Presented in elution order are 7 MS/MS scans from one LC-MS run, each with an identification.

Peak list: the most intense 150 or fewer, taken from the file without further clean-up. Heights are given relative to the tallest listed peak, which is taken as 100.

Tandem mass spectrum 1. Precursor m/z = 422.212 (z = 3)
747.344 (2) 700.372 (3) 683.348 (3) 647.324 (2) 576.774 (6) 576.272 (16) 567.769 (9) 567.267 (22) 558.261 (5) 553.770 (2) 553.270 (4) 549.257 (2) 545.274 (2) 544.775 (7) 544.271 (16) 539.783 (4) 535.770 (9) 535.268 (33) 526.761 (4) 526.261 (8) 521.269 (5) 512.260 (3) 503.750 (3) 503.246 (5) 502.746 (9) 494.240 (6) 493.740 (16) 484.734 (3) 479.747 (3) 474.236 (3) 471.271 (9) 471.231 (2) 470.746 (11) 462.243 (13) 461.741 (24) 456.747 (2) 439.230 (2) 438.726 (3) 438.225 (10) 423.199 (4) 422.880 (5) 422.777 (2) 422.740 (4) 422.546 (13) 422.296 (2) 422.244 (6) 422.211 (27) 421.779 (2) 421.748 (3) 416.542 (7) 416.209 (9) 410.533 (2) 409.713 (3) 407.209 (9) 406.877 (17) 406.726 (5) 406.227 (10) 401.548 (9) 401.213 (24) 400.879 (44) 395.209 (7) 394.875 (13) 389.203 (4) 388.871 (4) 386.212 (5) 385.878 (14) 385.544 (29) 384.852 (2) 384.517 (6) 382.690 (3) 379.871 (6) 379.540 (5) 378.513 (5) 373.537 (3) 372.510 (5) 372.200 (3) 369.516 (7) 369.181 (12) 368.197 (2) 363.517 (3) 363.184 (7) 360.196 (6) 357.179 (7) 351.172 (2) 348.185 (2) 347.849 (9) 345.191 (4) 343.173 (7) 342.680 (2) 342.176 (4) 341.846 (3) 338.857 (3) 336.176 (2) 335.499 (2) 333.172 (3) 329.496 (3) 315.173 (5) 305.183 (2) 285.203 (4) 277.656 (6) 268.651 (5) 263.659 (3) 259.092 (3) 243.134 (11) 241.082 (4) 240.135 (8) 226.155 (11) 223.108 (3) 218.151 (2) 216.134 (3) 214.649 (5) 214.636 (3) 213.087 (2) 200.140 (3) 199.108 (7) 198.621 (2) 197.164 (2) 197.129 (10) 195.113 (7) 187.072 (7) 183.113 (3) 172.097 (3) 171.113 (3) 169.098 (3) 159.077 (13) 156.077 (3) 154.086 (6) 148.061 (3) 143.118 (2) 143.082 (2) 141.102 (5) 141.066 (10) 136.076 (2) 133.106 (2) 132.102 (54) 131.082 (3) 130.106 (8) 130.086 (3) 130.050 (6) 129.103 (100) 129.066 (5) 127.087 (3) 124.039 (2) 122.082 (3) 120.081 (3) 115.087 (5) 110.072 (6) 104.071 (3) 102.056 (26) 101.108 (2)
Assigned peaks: 132.10 (y1 +L), 647.32 (y5), 539.78 (y8²⁺ +RKM[Oxidation]), 187.07 (b2 +GE), 343.17 (b3 +R), 471.27 (b4 +K), 747.34 (b6 +M[Oxidation]E), 438.23 (b7²⁺ +K), 502.75 (b8²⁺ +E), 567.27 (b9²⁺ +E), 243.13 (y2-H2O), 683.35 (b6-CH4SO), 493.74 (b8-H2O²⁺), 558.26 (b9-H2O²⁺), 159.08 (a2), 400.88 (p-CH4SO³⁺), 416.21 (p-H2O³⁺), 422.21 (p³⁺), 101.11 (K immonium), 102.06 (E immonium), 133.11 (y1 iso1), 401.21 (p-CH4SO³⁺ iso1), 401.55 (p-CH4SO³⁺ iso2), 416.54 (p-H2O³⁺ iso1), 422.55 (p³⁺ iso1), 422.88 (p³⁺ iso2), 438.73 (b7²⁺ iso1), 439.23 (b7²⁺ iso2), 494.24 (b8-H2O²⁺ iso1), 503.25 (b8²⁺ iso1), 503.75 (b8²⁺ iso2), 567.77 (b9²⁺ iso1)
Rank 1: GERKM[Oxidation]EKEEL
Confidence: firm
Runners-up: none
Source protein: Anaphase-promoting complex subunit 5 (ANAPC5, Q9UJX4)
Measured neutral mass: 1263.614 Da

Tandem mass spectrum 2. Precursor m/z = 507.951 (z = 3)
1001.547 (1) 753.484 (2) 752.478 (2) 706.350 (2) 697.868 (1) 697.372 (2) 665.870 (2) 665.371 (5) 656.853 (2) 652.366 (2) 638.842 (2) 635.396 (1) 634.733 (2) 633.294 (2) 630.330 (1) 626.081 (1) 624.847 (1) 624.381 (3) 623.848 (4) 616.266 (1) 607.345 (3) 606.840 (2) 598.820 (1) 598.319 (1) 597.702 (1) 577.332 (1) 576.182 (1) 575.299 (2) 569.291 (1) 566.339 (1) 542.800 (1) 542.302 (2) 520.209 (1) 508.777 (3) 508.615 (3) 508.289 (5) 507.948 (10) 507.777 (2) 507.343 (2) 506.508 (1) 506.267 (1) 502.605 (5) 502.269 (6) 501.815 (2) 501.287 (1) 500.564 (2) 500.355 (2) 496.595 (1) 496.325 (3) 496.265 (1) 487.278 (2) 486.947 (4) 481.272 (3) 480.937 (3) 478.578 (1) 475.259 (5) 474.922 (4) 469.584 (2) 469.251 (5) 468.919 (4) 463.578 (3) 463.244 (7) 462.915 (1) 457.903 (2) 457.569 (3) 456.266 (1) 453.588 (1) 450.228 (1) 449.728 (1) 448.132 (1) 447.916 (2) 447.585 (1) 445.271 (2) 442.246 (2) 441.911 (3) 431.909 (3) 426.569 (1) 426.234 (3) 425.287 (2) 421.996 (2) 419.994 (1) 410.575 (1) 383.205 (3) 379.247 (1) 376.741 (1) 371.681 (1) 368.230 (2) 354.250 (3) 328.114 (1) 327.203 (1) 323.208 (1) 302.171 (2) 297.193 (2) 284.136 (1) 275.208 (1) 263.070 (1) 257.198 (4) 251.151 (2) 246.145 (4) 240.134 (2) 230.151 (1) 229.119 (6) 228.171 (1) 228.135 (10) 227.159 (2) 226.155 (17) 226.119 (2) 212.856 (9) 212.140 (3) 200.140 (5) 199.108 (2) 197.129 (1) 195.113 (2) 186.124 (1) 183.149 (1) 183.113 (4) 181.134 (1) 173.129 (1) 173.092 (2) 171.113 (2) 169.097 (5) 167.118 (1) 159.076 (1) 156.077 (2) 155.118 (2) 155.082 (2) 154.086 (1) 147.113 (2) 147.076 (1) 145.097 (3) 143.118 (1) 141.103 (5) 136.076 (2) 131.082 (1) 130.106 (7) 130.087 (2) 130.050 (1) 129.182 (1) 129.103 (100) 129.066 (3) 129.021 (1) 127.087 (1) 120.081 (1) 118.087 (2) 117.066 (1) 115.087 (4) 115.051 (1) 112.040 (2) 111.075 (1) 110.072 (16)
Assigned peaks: 118.09 (y1 +V), 246.15 (y2 +Q), 383.21 (y3 +H), 624.38 (y5 +KL), 752.48 (y6 +K), 376.74 (y6²⁺), 445.27 (y7²⁺ +H), 501.82 (y8²⁺ +L), 566.34 (y9²⁺ +E), 623.85 (y10²⁺ +D), 697.37 (y11²⁺ +M[Oxidation]), 520.21 (b4), 633.29 (b5 +L), 449.73 (b7²⁺ +HK), 638.84 (b10²⁺ +KLH), 228.14 (y2-H2O), 229.12 (y2-NH3), 240.13 (y4-NH3²⁺), 368.23 (y6-NH3²⁺), 665.37 (y11-CH4SO²⁺), 212.14 (b2-CH4SO), 569.29 (b5-CH4SO), 616.27 (b5-NH3), 706.35 (b6-CH4SO), 630.33 (b10-NH3²⁺), 502.27 (p-NH3³⁺), 507.95 (p³⁺), 110.07 (H immonium), 111.08 (H immonium iso1), 450.23 (b7²⁺ iso1), 502.61 (p-NH3³⁺ iso1), 665.87 (y11-CH4SO²⁺ iso1), 697.87 (y11²⁺ iso1), 753.48 (y6 iso1)
Rank 1: KM[Oxidation]DELHKKLHQV
Confidence: good
Runners-up: none
Source protein: Mitotic checkpoint serine/threonine-protein kinase BUB1 (BUB1, O43683)
Measured neutral mass: 1520.831 Da

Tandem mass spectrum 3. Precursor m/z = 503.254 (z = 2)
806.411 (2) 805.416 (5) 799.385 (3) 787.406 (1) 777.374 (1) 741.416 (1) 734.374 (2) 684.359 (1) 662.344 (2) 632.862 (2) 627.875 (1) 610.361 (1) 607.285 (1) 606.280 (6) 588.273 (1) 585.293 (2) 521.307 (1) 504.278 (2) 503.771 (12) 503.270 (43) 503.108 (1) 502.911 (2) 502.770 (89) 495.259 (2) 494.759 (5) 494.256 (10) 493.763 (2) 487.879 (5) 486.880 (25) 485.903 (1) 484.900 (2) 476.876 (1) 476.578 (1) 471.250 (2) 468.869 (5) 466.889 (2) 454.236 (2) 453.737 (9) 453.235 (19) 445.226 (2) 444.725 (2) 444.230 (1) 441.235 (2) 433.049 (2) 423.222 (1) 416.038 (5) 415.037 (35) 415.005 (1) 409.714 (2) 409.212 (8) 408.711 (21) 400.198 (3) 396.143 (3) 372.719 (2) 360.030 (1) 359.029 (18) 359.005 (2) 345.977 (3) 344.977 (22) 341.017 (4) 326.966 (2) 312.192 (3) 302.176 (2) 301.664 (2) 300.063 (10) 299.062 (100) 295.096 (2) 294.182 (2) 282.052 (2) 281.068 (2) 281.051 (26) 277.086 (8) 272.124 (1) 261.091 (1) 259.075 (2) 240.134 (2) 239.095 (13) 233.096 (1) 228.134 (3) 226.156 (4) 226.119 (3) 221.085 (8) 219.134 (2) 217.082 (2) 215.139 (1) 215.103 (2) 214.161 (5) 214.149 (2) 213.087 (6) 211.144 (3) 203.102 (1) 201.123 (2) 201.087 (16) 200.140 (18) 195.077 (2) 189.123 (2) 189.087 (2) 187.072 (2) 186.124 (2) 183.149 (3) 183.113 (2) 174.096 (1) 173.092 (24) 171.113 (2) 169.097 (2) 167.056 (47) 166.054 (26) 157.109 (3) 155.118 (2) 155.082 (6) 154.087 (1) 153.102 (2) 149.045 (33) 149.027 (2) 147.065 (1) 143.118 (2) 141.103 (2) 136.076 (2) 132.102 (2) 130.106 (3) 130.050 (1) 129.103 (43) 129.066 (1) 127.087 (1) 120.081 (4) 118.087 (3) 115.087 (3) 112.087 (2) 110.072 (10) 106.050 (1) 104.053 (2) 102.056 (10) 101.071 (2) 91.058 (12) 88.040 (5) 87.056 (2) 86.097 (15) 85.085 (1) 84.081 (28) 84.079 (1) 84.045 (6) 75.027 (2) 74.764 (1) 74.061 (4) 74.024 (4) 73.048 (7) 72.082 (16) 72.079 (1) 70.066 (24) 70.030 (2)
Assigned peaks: 166.05 (y1 +M[Oxidation]), 295.10 (y2 +E), 396.14 (y3 +T), 606.28 (y5 +PI), 734.37 (y6 +K), 805.42 (y7 +A), 201.09 (b2 +AE), 272.12 (b3 +A), 610.36 (b6 +KPI), 277.09 (y2-H2O), 445.23 (y4-CH4SO), 588.27 (y5-H2O), 741.42 (y7-CH4SO), 787.41 (y7-H2O), 240.13 (b5-H2O²⁺), 173.09 (a2), 471.25 (p-CH4SO²⁺), 70.07 (P immonium), 74.06 (T immonium), 84.05 (E-H2O immonium), 84.08 (K-NH3 immonium), 86.10 (L/I immonium), 102.06 (E immonium), 104.05 (M immonium), 85.09 (K-NH3 immonium iso1), 174.10 (a2 iso1), 607.29 (y5 iso1), 806.41 (y7 iso1)
Rank 1: AEAKPITEM[Oxidation]
Confidence: firm
Runners-up: none
Source protein: Transcription factor BTF3 homolog 4 (BTF3L4, Q96K17)
Measured neutral mass: 1004.493 Da

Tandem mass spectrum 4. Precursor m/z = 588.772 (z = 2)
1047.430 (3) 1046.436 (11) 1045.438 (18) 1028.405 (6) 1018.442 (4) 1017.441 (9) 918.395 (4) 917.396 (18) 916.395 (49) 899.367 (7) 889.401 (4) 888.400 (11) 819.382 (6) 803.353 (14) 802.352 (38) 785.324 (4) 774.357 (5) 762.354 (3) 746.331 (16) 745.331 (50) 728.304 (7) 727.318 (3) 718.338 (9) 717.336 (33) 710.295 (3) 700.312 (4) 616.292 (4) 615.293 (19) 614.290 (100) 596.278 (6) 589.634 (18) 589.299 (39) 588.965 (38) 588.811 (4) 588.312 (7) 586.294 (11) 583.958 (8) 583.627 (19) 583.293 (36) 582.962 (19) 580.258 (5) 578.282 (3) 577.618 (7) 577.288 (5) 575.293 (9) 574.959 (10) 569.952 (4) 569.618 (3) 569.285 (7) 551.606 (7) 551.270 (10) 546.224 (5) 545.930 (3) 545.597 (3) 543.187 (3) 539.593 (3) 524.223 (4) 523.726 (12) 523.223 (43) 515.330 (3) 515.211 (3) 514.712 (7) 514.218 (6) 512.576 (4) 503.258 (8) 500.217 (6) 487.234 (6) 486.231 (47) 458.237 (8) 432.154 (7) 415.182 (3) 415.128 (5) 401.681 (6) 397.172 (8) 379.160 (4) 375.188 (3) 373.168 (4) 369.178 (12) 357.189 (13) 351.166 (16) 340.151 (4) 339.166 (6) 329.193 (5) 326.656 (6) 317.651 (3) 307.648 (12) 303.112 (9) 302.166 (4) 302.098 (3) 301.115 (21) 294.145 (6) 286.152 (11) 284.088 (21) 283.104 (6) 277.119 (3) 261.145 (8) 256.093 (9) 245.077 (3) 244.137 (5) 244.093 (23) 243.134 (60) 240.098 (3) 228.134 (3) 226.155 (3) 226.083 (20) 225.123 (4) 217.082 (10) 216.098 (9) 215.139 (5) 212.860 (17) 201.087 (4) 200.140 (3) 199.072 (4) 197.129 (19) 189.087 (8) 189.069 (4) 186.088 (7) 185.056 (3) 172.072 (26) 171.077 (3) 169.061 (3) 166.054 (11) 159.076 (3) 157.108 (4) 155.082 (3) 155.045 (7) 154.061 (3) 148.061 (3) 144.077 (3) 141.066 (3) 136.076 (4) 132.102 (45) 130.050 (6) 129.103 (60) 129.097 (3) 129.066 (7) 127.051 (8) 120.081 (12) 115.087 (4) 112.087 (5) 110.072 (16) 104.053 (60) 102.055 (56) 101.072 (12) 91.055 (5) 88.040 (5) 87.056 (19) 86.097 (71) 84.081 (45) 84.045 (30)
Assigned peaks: 132.10 (y1 +L), 261.15 (y2 +E), 375.19 (y3 +N), 286.15 (b2 +RE), 357.19 (b3 +A), 486.23 (b4 +E), 614.29 (b5 +Q), 307.65 (b5²⁺), 745.33 (b6 +M), 373.17 (b6²⁺), 802.35 (b7 +G), 401.68 (b7²⁺), 916.40 (b8 +N), 1045.44 (b9 +E), 523.22 (b9²⁺), 243.13 (y2-H2O), 415.18 (y4-NH3), 546.22 (y5-NH3), 596.28 (b5-H2O), 727.32 (b6-H2O), 728.30 (b6-NH3), 785.32 (b7-NH3), 899.37 (b8-NH3), 1028.41 (b9-NH3), 514.22 (b9-H2O²⁺), 514.71 (b9-NH3²⁺), 329.19 (a3), 458.24 (a4), 586.29 (a5), 717.34 (a6), 774.36 (a7), 888.40 (a8), 1017.44 (a9), 580.26 (p-NH3²⁺), 144.08 (internal GN-CO), 172.07 (internal GN), 189.07 (internal MG), 201.09 (internal EA), 216.10 (internal NE-CO), 226.08 (internal NE-H2O), 244.09 (internal NE), 283.10 (internal GNE-H2O), 301.12 (internal GNE), 303.11 (internal MGN), 432.15 (internal MGNE), 84.05 (E-H2O immonium), 86.10 (L/I immonium), 87.06 (N immonium), 101.07 (Q immonium), 102.06 (E immonium), 104.05 (M immonium), 112.09 (R-NH3 immonium), 244.14 (y2-H2O iso1), 487.23 (b4 iso1), 515.21 (b9-NH3²⁺ iso1), 523.73 (b9²⁺ iso1), 524.22 (b9²⁺ iso2), 615.29 (b5 iso1), 616.29 (b5 iso2), 718.34 (a6 iso1), 746.33 (b6 iso1), 803.35 (b7 iso1), 889.40 (a8 iso1), 917.40 (b8 iso1), 918.40 (b8 iso2), 1018.44 (a9 iso1), 1046.44 (b9 iso1)
Rank 1: REAEQMGNEL
Confidence: firm
Runners-up: none
Source protein: Nuclear mitotic apparatus protein 1 (NUMA1, Q14980)
Measured neutral mass: 1175.529 Da

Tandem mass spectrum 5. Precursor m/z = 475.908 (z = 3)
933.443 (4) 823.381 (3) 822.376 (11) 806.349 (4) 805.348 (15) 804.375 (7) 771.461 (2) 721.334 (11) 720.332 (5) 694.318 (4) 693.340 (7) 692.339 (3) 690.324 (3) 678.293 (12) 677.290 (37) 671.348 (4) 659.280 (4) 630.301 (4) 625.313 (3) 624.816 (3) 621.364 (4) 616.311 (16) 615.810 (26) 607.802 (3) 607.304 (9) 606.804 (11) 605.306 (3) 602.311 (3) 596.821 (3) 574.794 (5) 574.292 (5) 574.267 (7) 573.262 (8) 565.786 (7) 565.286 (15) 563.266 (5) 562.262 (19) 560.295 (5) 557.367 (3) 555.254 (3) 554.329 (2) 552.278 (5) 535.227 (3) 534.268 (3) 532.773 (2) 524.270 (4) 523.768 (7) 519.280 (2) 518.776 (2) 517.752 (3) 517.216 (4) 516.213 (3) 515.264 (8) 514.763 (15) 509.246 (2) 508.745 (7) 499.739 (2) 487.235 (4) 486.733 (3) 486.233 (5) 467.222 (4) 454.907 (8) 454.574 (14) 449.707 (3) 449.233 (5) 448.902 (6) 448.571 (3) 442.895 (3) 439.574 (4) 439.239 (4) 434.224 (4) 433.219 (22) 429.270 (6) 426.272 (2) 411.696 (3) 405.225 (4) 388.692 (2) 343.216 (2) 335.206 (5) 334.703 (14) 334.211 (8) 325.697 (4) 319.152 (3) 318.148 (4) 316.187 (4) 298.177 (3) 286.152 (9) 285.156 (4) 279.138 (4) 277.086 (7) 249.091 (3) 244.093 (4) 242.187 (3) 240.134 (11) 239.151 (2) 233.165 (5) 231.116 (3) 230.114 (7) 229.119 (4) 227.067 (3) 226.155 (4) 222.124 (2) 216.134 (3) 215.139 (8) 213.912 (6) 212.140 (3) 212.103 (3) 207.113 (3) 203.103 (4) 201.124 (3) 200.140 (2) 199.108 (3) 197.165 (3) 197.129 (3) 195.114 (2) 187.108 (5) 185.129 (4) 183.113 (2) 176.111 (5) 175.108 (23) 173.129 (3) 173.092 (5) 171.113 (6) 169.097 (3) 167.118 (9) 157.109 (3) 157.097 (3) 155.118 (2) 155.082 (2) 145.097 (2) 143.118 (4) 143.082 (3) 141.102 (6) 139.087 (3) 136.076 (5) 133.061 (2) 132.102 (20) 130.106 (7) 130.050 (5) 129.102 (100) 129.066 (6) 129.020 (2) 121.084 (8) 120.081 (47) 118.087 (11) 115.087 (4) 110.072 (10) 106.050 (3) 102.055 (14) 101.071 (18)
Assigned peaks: 132.10 (y1 +L), 279.14 (y2 +M[Oxidation]), 621.36 (y5 +KLT), 286.15 (b2 +RE), 433.22 (b3 +F), 562.26 (b4 +E), 677.29 (b5 +D), 805.35 (b6 +Q), 933.44 (b7 +K), 467.22 (b7²⁺), 523.77 (b8²⁺ +L), 574.29 (b9²⁺ +T), 215.14 (y2-CH4SO), 316.19 (y3-CH4SO), 429.27 (y4-CH4SO), 557.37 (y5-CH4SO), 659.28 (b5-H2O), 514.76 (b8-H2O²⁺), 565.29 (b9-H2O²⁺), 405.23 (a3), 534.27 (a4), 454.57 (p-CH4SO³⁺), 101.07 (Q immonium), 102.06 (E immonium), 120.08 (F immonium), 121.08 (F immonium iso1), 434.22 (b3 iso1), 454.91 (p-CH4SO³⁺ iso1), 515.26 (b8-H2O²⁺ iso1), 524.27 (b8²⁺ iso1), 563.27 (b4 iso1), 565.79 (b9-H2O²⁺ iso1), 574.79 (b9²⁺ iso1), 678.29 (b5 iso1), 806.35 (b6 iso1)
Rank 1: REFEDQKLTM[Oxidation]L
Confidence: firm
Runners-up: none
Source protein: tRNA N(3)-cytidine methyltransferase METTL6 (METTL6, Q8TCB7)
Measured neutral mass: 1424.702 Da

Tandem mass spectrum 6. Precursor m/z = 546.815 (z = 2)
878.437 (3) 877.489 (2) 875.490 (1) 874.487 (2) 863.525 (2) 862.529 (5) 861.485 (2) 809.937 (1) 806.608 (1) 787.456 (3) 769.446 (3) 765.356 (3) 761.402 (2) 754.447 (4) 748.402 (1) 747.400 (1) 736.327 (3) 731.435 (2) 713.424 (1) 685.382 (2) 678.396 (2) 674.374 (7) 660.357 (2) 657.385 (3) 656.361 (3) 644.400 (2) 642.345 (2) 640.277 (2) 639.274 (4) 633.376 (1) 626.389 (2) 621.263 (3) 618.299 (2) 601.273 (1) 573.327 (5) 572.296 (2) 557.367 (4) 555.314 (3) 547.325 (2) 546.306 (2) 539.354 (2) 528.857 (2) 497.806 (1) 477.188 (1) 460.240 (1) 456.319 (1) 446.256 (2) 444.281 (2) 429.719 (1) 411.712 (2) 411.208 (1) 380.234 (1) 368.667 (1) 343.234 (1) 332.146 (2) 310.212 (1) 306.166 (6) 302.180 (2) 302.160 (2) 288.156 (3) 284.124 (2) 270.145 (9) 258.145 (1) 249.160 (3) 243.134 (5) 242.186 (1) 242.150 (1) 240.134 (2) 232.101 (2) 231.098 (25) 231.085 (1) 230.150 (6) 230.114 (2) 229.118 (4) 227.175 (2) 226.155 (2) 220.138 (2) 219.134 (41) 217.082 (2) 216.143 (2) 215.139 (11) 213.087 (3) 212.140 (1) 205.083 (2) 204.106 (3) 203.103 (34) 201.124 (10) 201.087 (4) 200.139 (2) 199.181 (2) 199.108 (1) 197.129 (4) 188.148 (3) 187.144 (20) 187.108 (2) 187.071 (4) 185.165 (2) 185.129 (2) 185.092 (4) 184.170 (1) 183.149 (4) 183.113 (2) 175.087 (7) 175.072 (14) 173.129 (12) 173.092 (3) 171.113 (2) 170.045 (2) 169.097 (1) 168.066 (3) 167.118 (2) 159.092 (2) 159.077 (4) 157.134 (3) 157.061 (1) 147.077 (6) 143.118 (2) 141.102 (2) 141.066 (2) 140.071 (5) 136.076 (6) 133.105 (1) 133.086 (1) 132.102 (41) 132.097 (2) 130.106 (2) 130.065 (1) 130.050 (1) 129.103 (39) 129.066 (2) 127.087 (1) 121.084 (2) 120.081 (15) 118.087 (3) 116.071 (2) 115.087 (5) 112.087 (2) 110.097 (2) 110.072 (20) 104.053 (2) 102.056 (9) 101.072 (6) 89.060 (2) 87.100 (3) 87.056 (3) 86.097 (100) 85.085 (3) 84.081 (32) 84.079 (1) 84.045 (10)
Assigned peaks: 132.10 (y1 +L), 219.13 (y2 +S), 306.17 (y3 +S), 862.53 (y8), 231.10 (b2 +TE), 332.15 (b3 +T), 460.24 (b4 +K), 573.33 (b5 +I), 674.37 (b6 +T), 787.46 (b7 +I), 874.49 (b8 +S), 201.12 (y2-H2O), 288.16 (y3-H2O), 213.09 (b2-H2O), 555.31 (b5-H2O), 656.36 (b6-H2O), 769.45 (b7-H2O), 203.10 (a2), 147.08 (internal SS-CO), 157.06 (internal SS-H2O), 175.07 (internal SS), 187.14 (internal IT-CO), 197.13 (internal IT-H2O), 212.14 (internal TK-H2O), 215.14 (internal IT), 230.15 (internal TK), 242.19 (internal KI), 343.23 (internal TKI), 444.28 (internal TKIT), 456.32 (internal KITI), 84.05 (E-H2O immonium), 84.08 (K-NH3 immonium), 86.10 (L/I immonium), 102.06 (E immonium), 85.09 (K-NH3 immonium iso1), 87.10 (L/I immonium iso1), 133.11 (y1 iso1), 188.15 (internal IT-CO iso1), 204.11 (a2 iso1), 216.14 (internal IT iso1), 220.14 (y2 iso1), 232.10 (b2 iso1), 863.53 (y8 iso1), 875.49 (b8 iso1)
Rank 1: TETKITISSL
Confidence: firm
Runners-up: none
Source protein: Insulin-like growth factor 2 mRNA-binding protein 1 (IGF2BP1, Q9NZI8)
Measured neutral mass: 1091.615 Da

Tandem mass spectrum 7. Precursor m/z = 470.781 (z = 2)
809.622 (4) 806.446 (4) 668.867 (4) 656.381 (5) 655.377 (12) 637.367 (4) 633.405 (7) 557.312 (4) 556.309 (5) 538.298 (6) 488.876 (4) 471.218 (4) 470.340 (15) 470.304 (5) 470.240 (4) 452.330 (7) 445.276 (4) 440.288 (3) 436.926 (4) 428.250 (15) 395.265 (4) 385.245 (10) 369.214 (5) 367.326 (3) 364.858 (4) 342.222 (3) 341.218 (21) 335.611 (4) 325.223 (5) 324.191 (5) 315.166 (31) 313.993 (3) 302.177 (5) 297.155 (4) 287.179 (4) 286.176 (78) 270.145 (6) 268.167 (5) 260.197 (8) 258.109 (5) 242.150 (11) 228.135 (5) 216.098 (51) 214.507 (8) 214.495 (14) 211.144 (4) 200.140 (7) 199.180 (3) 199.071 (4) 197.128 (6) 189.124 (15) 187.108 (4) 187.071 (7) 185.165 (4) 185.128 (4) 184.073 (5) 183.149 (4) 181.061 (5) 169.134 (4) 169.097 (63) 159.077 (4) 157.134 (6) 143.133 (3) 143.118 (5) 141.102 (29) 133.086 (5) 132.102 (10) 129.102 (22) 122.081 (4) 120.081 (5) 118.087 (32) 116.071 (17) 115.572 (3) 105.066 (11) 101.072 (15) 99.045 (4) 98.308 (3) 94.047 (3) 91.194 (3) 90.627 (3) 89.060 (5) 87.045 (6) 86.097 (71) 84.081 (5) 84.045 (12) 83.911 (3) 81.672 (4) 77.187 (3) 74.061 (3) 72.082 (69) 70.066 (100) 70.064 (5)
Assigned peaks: 118.09 (y1 +V), 189.12 (y2 +A), 286.18 (y3 +P), 385.25 (y4 +V), 216.10 (b2 +SQ), 315.17 (b3 +V), 428.25 (b4 +L), 556.31 (b5 +Q), 655.38 (b6 +V), 268.17 (y3-H2O), 199.07 (b2-NH3), 297.16 (b3-H2O), 538.30 (b5-H2O), 637.37 (b6-H2O), 806.45 (b8-NH3), 141.10 (internal PA-CO), 169.10 (internal PA), 169.13 (internal VP-CO), 197.13 (internal VP), 200.14 (internal QV-CO), 228.14 (internal QV), 242.15 (internal LQ), 341.22 (internal QVL), 440.29 (internal VLQV), 70.07 (P immonium), 72.08 (V immonium), 84.05 (Q-NH3 immonium), 86.10 (L/I immonium), 101.07 (Q immonium), 287.18 (y3 iso1), 342.22 (internal QVL iso1), 557.31 (b5 iso1), 656.38 (b6 iso1)
Rank 1: SQVLQVPAV
Confidence: firm
Runners-up: none
Source protein: Rap guanine nucleotide exchange factor 6 (RAPGEF6, Q8TEU7)
Measured neutral mass: 939.547 Da

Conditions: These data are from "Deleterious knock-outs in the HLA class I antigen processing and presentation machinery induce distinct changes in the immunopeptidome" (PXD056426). Species of origin: Homo sapiens. The sample: strain: HAP1; material: cultured cells; extract: HLA class I immunopeptides (W6/32 immunoprecipitation). No protease digestion was performed before the peptides were measured. These are HCD spectra acquired on Q Exactive HF.